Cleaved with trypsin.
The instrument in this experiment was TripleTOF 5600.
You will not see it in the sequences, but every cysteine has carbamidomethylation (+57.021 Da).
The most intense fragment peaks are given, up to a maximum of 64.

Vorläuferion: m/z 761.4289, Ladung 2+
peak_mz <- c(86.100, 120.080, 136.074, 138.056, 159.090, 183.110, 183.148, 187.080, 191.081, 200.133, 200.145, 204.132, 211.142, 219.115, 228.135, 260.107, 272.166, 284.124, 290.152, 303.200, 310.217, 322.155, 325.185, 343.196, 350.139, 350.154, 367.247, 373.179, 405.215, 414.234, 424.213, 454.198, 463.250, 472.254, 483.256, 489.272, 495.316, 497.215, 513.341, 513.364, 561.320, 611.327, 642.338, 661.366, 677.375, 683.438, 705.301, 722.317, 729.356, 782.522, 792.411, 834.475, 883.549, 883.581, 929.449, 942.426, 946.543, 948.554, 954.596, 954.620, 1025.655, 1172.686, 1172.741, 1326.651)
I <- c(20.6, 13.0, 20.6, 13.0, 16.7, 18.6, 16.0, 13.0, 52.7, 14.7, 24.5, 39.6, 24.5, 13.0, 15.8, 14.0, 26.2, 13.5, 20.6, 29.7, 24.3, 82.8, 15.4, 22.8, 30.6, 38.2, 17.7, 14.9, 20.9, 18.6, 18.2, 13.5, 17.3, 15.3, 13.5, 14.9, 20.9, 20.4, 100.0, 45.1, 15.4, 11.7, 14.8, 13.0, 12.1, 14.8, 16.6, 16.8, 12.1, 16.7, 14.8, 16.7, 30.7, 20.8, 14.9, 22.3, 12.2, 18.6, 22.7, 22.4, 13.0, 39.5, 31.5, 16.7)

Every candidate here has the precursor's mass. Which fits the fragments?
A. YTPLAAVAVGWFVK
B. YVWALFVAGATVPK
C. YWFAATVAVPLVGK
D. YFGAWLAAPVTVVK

The answer is C, YWFAATVAVPLVGK. b and y ions that find a matching peak: 0 for A, 0 for B, 11 for C and 0 for D.

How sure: firm
Marked peaks: immonium F at 120.080, immonium Y at 136.074, immonium W at 159.090, y(2)+ at 204.132, y(3)+ at 303.200, a(2)+ at 322.155, int(AATV) at 343.196, b(2)+ at 350.154, b(3)+ at 497.215, y(5)+ at 513.341, y(7)+ at 683.438, b(6)-H2O+ at 722.317, y(8)+ at 782.522, y(9)+ at 883.549, y(10)+ at 954.596, y(11)+ at 1025.655, y(12)+ at 1172.686